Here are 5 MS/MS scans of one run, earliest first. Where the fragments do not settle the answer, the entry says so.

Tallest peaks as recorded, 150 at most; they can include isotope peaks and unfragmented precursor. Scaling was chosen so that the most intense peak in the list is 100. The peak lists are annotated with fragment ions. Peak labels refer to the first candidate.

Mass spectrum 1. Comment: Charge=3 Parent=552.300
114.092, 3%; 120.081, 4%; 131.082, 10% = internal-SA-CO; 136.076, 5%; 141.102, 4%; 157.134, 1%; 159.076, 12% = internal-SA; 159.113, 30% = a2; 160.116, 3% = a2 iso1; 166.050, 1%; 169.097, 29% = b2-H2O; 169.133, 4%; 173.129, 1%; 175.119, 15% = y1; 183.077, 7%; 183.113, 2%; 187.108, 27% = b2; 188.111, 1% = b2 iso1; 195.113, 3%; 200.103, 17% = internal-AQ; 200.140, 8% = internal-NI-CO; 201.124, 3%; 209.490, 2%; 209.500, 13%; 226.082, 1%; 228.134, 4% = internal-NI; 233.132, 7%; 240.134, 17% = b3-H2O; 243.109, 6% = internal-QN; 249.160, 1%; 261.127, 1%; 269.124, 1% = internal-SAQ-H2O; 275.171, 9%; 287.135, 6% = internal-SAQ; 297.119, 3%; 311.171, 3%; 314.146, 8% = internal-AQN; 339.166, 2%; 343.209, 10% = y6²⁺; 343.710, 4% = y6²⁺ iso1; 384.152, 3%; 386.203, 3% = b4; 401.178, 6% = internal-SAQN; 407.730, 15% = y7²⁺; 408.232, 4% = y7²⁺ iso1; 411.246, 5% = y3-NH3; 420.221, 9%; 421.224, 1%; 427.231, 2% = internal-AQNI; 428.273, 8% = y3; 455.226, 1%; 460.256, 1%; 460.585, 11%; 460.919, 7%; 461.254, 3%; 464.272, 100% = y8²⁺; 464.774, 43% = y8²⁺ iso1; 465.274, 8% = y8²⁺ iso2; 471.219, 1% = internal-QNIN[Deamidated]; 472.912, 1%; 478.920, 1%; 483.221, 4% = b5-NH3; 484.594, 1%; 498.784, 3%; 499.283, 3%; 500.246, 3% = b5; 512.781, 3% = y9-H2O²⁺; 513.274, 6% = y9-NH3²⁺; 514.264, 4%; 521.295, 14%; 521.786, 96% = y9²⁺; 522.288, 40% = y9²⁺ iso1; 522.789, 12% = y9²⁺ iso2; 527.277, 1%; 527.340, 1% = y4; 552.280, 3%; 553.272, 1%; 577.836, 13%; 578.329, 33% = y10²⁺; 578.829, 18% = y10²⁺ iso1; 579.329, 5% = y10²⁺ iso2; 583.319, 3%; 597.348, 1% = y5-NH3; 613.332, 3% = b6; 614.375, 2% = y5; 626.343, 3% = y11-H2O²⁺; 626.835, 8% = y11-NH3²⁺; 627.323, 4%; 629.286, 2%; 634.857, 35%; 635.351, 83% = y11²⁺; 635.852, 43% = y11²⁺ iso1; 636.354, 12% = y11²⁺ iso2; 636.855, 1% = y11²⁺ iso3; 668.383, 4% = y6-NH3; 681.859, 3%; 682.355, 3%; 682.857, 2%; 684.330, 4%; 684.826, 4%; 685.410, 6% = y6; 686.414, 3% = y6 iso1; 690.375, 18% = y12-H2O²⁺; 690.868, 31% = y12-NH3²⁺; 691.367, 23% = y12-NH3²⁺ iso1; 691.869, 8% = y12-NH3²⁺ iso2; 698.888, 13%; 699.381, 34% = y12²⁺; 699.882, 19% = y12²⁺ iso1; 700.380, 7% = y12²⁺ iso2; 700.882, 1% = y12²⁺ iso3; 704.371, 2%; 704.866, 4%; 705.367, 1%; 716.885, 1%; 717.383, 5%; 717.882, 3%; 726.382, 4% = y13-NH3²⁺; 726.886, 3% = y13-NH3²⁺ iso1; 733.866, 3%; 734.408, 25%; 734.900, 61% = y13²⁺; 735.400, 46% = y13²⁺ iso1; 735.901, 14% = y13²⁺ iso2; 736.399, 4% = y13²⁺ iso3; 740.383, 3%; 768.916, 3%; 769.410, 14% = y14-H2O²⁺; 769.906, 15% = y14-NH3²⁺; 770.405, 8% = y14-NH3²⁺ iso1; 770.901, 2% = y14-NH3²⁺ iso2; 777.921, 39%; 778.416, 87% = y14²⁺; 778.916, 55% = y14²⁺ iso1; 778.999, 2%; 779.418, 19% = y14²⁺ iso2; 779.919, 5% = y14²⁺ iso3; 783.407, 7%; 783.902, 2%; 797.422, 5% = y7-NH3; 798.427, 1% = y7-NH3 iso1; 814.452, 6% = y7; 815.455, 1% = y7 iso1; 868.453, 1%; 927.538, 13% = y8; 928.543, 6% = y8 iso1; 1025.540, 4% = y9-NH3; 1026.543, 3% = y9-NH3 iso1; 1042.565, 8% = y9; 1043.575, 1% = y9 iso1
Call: VSAQNIN[Deamidated]IEASVPRR
Match probability: 0.99
Also possible: none found
PTMs: deamidation on N7
Matched intensity: 80%
Bonds covered: 13 of 14
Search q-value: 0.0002
Species: Synechocystis sp.

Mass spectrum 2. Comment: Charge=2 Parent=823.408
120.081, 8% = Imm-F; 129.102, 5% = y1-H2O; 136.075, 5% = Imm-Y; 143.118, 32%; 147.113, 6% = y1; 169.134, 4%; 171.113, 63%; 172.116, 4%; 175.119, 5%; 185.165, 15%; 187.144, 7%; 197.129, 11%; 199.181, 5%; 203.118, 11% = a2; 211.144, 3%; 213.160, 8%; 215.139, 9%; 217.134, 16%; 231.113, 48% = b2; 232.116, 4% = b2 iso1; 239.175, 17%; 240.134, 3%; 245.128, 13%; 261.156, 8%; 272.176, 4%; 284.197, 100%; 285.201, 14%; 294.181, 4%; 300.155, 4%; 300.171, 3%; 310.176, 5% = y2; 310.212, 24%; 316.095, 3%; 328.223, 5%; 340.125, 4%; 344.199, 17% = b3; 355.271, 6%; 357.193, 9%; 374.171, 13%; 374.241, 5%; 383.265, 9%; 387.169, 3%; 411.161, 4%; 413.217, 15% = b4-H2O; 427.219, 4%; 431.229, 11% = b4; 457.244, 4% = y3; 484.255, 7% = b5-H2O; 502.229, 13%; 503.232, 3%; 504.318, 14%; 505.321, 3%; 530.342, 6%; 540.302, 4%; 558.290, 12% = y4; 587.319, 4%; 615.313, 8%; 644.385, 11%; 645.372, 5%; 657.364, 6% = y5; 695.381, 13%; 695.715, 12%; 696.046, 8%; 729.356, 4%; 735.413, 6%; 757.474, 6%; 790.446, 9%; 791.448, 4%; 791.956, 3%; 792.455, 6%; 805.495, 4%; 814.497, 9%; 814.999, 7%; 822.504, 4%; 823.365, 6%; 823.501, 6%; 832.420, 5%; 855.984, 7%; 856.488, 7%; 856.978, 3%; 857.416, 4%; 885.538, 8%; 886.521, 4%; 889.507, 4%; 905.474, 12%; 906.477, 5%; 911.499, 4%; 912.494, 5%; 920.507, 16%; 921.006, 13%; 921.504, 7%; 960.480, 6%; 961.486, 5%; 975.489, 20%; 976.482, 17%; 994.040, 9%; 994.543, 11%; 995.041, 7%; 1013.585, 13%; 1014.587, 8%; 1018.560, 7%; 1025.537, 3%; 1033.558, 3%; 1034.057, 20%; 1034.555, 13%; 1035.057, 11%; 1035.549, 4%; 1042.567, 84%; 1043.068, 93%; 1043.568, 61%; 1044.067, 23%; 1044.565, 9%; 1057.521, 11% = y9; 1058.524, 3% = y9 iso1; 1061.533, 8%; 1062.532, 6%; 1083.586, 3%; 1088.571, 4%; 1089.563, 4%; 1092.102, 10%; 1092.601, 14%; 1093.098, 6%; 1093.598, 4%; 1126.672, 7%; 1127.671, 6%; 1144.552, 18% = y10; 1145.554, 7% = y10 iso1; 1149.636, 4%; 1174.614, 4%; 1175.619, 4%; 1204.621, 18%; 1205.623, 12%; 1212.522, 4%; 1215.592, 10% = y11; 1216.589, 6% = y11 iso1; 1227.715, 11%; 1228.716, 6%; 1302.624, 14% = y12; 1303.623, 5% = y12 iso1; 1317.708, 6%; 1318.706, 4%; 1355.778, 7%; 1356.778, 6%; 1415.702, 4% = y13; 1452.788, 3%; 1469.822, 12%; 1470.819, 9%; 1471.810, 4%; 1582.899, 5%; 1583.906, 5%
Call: [Delta:H(2)C(2)]-FGLSASGDEVVTFYK
Match probability: 0.85
Also possible: another sequence or form, 0.15
PTMs: an acetaldehyde adduct on the N-terminus
Matched intensity: 15%
Bonds covered: 10 of 14
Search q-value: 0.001
Species: Synechocystis sp.

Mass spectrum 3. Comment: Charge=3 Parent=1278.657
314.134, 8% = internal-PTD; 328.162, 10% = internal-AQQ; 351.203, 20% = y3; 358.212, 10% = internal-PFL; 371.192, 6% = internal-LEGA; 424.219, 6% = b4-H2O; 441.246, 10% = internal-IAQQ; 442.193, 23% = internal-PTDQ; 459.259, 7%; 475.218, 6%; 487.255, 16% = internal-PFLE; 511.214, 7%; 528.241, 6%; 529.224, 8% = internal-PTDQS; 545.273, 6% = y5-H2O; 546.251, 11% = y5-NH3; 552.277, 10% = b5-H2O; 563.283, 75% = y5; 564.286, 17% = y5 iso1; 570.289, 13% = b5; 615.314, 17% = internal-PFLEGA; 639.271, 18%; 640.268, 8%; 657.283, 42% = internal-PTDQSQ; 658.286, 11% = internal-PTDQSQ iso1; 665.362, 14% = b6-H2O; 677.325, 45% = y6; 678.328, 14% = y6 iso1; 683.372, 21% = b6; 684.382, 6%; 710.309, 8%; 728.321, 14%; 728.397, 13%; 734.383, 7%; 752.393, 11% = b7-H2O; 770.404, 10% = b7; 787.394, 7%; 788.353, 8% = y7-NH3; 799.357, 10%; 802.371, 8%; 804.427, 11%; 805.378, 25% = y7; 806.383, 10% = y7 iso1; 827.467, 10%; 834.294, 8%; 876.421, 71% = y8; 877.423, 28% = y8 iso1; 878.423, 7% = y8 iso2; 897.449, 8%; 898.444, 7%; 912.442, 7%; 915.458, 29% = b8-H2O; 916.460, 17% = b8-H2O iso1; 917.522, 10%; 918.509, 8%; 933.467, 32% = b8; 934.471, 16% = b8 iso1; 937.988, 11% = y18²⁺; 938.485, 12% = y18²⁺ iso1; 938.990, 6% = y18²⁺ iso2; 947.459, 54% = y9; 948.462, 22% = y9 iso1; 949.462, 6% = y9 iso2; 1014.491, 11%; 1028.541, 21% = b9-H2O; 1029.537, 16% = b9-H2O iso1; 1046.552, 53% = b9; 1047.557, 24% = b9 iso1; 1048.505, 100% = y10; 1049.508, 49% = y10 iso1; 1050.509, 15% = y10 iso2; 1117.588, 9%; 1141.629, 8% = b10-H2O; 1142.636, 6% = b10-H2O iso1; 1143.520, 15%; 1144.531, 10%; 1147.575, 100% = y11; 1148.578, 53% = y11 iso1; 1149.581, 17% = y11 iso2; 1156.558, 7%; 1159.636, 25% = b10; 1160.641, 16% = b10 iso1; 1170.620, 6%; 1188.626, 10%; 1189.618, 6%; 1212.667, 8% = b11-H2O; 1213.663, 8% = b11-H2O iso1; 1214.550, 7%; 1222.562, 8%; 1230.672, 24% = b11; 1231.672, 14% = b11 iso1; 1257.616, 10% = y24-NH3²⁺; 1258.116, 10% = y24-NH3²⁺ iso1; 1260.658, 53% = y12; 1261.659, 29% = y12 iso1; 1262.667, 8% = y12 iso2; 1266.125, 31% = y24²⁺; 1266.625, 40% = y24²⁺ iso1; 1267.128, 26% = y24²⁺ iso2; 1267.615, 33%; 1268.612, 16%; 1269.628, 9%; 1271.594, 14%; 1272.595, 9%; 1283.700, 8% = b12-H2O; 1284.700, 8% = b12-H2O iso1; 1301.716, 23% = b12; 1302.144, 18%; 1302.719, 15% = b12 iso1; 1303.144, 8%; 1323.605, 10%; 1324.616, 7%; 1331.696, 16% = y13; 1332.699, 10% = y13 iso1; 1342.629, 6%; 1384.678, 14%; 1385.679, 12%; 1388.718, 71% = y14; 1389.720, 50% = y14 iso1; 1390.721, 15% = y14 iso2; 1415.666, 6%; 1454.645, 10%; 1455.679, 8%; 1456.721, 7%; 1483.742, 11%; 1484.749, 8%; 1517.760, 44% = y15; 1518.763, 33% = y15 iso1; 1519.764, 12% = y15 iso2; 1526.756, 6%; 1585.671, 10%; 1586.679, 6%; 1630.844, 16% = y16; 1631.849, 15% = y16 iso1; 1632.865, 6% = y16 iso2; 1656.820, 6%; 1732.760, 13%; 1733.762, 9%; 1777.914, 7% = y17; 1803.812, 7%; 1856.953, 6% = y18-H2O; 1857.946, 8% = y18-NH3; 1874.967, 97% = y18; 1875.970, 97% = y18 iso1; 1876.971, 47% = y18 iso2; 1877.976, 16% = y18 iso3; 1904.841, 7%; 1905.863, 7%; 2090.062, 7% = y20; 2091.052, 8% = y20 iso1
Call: EIAQQLSYIIAAPTDQSQPFLEGAIVTAAQNPDGFK at M+2
Match probability: 0.98
Also possible: none found
PTMs: none
Matched intensity: 80%
Bonds covered: 24 of 35
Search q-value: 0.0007
Species: Synechocystis sp.

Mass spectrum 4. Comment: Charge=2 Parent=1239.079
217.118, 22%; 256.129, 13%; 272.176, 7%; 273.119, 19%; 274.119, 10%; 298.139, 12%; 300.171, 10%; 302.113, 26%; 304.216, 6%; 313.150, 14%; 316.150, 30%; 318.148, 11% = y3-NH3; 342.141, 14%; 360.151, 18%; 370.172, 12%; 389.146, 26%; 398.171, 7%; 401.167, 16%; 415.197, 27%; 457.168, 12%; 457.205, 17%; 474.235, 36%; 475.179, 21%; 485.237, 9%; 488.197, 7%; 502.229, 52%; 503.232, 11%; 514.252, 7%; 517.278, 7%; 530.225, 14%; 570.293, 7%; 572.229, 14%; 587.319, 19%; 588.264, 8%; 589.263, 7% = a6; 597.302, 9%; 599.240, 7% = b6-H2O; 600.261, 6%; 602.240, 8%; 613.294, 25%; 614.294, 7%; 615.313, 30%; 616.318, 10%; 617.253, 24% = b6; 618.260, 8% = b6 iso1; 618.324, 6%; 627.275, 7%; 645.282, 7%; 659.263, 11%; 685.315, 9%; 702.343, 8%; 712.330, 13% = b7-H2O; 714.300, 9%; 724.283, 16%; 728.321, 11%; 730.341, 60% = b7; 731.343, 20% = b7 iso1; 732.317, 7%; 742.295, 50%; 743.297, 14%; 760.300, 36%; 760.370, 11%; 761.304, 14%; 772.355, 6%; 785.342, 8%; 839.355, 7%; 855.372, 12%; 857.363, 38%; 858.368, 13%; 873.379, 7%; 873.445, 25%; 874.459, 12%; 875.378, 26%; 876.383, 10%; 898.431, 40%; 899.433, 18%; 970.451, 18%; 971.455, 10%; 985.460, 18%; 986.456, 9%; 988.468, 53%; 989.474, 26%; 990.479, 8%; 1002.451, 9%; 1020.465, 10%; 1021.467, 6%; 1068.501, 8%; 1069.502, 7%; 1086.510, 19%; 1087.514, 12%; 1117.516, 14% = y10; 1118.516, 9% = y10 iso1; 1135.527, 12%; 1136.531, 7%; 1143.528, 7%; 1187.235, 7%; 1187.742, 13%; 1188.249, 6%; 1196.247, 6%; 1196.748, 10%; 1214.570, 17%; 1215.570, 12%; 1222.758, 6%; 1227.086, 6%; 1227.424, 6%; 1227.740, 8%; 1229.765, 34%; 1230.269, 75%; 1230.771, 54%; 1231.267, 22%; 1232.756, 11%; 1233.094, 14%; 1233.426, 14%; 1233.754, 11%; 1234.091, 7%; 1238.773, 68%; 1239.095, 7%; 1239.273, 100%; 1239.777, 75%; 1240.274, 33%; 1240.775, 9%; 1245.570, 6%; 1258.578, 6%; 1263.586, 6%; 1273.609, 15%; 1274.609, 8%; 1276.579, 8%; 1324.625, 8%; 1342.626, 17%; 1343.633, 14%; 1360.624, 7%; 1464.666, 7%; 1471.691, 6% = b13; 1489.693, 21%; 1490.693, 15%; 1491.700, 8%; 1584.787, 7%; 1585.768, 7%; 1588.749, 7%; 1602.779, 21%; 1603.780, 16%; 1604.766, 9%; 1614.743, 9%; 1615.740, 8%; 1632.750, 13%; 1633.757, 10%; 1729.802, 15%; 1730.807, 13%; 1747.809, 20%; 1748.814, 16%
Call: DIPSGM[Oxidation]LVLDDWLYFSNTGMGK at M+2
Match probability: 0.20
Also possible: DIPSGM[Oxidation]LVLDDWLYFSN[Deamidated]TGMGK at M+1, 0.15; another sequence or form, 0.65

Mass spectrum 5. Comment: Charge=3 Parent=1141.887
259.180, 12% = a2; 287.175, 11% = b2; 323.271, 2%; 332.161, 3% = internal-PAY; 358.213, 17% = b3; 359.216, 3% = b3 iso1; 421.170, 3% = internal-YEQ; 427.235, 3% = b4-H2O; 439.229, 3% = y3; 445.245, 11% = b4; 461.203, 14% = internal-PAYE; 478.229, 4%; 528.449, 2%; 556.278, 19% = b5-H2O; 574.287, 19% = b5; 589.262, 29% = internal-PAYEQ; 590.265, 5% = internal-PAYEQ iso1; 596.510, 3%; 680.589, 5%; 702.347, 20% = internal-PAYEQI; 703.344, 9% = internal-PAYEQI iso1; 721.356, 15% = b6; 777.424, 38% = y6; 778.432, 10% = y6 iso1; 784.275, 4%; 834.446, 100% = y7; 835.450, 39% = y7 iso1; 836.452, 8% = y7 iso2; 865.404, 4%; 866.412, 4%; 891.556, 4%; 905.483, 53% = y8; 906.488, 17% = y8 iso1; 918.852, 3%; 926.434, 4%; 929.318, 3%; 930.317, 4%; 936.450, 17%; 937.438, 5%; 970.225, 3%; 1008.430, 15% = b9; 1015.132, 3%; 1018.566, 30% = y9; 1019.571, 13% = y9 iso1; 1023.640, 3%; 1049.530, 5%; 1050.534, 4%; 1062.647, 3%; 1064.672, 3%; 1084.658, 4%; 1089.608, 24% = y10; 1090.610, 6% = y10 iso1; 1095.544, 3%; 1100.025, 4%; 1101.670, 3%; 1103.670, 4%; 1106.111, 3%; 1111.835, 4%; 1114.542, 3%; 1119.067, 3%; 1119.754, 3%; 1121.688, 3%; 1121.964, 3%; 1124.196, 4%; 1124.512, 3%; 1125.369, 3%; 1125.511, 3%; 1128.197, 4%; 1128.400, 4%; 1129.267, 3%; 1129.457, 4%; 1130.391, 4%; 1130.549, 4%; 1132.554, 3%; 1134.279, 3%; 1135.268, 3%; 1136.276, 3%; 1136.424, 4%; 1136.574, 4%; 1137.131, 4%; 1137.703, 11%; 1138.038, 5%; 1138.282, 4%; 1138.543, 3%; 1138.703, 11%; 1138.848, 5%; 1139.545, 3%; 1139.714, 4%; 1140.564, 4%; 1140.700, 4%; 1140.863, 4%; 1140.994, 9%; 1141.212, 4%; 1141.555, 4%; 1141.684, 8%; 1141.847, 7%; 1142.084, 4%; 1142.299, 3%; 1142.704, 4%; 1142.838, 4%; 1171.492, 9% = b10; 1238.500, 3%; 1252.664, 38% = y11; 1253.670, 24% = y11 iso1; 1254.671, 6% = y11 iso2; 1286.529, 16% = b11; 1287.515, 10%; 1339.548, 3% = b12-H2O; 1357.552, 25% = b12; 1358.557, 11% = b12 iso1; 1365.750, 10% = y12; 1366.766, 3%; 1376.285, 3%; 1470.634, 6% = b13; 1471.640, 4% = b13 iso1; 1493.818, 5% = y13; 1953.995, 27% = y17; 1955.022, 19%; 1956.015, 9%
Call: [Delta:H(2)C(2)]-IFASEFGDDYDAIPAYEQIYALAGPIQTYR
Match probability: 0.90
Also possible: none found
PTMs: an acetaldehyde adduct on the N-terminus
Matched intensity: 68%
Bonds covered: 19 of 29
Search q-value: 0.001
Species: Synechocystis sp.

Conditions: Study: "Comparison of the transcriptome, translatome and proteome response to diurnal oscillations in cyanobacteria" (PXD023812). Sample organism: Synechocystis sp. PCC 6803 substr. GT-I. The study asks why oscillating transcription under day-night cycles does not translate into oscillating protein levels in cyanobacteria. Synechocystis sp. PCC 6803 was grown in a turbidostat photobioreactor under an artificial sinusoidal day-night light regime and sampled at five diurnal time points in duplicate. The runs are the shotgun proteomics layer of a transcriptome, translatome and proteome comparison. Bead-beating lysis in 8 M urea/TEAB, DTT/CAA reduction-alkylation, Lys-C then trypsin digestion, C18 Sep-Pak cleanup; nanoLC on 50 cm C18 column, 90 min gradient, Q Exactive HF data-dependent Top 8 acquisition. Sample details: strain: PCC 6803 substrain GT-I; material: cells; medium: BG-11; setting: turbidostat photobioreactor, artificial day-night light regime, 7% CO2. enzyme=trypsin. Acquisition: HCD on Q Exactive HF.